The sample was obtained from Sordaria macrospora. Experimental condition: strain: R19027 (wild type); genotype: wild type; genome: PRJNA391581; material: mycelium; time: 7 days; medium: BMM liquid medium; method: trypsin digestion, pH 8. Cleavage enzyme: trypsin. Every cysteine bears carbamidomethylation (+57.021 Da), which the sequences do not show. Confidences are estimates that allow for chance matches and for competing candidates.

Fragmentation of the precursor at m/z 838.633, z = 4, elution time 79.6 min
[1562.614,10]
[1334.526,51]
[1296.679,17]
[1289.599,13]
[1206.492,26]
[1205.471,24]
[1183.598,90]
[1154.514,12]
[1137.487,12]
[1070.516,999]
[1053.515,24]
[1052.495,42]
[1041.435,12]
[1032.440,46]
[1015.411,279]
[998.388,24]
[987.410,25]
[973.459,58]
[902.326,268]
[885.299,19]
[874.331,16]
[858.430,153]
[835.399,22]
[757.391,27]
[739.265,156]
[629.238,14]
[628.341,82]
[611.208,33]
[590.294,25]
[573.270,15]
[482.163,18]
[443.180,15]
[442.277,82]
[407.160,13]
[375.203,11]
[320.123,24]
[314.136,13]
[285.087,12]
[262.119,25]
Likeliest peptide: HNDDEQYIW[Trp->Kynurenin]ESSAGGTFNIIPDTEGEPLGR (prob. 0.90)
Molecular formula: C144H211N39O54
Calculated mass: 3350.4964 Da
Intensity explained: 90%
Backbone bonds with an ion: 14 of 29
From protein: Histidine kinase/HSP90-like ATPase domain-containing protein (SMACR_04445, A0A8S8ZWW4)
Protein positions: 141-170
Organism: Sordaria macrospora
Marked peaks:
y10 1070.516
b8 1015.411
b7 902.326
b6 739.265
y8 858.430
y11 1183.598
y4 442.277
y6 628.341
y9 973.459
b10 1334.526
y10-H2O 1052.495
b5 611.208
y7 757.391
internal-FN 262.119
internal-W[Trp->Kynurenin]E 320.123
b8-NH3 998.388
b7-NH3 885.299
b4 482.163
y12 1296.679
a7 874.331
internal-PDTE 443.180
internal-PDTEGE 629.238
internal-PDT 314.136
internal-FNI 375.203
b13-NH3 1562.614